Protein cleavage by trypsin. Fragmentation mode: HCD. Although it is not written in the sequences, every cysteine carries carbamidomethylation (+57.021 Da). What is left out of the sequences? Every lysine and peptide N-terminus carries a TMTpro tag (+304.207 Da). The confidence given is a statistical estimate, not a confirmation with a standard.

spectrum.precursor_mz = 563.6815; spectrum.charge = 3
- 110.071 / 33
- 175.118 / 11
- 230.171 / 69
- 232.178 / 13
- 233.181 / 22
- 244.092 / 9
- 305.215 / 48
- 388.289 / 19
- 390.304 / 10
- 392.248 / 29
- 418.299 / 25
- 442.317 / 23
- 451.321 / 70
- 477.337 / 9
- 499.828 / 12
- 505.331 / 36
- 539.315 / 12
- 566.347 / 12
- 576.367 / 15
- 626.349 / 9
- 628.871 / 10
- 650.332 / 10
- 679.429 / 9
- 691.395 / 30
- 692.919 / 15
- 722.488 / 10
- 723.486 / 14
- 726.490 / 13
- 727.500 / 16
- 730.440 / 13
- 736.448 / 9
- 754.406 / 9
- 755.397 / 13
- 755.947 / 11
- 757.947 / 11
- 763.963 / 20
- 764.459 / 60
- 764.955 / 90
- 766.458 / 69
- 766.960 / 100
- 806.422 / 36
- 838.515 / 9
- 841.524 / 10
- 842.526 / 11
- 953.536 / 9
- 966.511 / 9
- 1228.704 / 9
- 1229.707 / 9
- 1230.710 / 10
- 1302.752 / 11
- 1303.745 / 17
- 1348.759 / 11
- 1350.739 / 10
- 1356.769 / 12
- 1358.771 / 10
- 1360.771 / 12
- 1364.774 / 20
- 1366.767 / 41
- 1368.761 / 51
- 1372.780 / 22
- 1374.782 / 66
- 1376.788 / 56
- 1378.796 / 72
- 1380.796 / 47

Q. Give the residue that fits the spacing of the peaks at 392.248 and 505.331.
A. It works out to 113.083, which fits leucine or isoleucine (L/I) (residue mass 113.084).

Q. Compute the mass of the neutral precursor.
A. The m/z less the proton mass (1.00728), all multiplied by 3, is 1688.023 Da.

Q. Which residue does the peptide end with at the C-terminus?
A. The residue is lysine (K).

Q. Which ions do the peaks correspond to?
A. 305.215: cleaved tag; 392.248: b1; 442.317: y2 2+; 451.321: y1; 477.337: a2; 499.828: y3 2+; 505.331: b2; 576.367: b3; 691.395: b4; 806.422: b5

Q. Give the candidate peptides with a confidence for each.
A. SLADDKK
Certainty: almost certain, 99%